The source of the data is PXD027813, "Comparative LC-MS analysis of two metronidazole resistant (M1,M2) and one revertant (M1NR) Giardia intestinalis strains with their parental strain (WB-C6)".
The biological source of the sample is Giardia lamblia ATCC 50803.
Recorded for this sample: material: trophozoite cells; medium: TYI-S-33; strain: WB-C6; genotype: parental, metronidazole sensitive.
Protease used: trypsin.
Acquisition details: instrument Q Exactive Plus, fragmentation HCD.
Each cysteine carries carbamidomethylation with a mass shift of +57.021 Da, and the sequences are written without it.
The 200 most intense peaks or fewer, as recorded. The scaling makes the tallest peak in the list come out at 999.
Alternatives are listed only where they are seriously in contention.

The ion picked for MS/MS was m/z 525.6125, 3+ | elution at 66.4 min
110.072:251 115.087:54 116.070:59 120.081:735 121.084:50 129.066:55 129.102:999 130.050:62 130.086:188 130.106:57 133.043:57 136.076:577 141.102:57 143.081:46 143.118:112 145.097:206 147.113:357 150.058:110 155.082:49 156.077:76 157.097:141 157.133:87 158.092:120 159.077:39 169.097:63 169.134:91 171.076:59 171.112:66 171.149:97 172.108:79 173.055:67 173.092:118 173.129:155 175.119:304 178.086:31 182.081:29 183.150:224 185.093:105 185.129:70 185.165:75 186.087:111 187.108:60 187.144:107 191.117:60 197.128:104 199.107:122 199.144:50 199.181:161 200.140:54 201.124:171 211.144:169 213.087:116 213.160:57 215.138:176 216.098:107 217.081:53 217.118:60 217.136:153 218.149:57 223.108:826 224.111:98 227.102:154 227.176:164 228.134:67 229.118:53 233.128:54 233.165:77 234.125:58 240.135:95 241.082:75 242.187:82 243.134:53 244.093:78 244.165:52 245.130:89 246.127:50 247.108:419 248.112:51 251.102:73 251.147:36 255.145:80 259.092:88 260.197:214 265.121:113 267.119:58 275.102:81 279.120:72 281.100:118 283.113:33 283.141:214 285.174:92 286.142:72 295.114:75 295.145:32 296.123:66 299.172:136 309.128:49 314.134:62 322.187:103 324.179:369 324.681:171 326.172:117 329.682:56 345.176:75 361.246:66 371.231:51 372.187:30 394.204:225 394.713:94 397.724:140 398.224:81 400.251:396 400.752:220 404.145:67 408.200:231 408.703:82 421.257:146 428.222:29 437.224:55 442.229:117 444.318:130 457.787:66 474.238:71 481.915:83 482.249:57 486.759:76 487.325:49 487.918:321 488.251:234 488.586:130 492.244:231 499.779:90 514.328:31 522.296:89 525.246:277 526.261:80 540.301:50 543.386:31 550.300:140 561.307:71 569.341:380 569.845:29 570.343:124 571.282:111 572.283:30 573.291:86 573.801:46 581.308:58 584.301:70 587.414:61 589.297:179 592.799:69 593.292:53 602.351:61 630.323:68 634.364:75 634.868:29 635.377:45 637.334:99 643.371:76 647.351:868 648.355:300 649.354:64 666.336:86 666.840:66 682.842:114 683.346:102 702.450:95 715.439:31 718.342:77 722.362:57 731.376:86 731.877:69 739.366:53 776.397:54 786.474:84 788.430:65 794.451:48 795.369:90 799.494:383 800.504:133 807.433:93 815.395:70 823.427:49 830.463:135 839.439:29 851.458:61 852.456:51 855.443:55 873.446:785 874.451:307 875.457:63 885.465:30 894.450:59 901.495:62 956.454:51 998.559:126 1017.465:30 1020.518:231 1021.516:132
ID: LPSEKFPEPEVFR
Chance of being right: 99%
Mods: none
Molecular formula: C74H111N17O21
Monoisotopic mass: 1573.8140 Da
Mass error: +1.0 ppm
Bond coverage: 10 of 12
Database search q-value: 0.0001
Observed mass: 1573.816 Da
Peak annotations: 175.119 [y1], 322.187 [y2], 421.257 [y3], 550.300 [y4], 647.351 [y5], 324.179 [y5^2], 776.397 [y6], 873.446 [y7], 437.224 [y7^2], 1020.518 [y8], 682.842 [y11^2], 731.376 [y12^2], 487.918 [y12^3], 211.144 [b2], 158.092 [y1-NH3], 630.323 [y5-NH3], 855.443 [y7-H2O], 428.222 [y7-H2O^2], 722.362 [y12-H2O^2], 183.150 [a2], 296.123 [int(PSE-H2O)], 314.134 [int(PSE)], 326.172 [int(PEV)], 345.176 [int(SEK)], 442.229 [int(PSEK)], 492.244 [int(SEKF)], 589.297 [int(PSEKF)], 120.081 [imm(F)], 121.084 [imm(F) iso1], 324.681 [y5^2 iso1], 488.251 [y12^3 iso1], 488.586 [y12^3 iso2], 648.355 [y5 iso1], 649.354 [y5 iso2], 683.346 [y11^2 iso1], 731.877 [y12^2 iso1], 874.451 [y7 iso1], 875.457 [y7 iso2], 1021.516 [y8 iso1]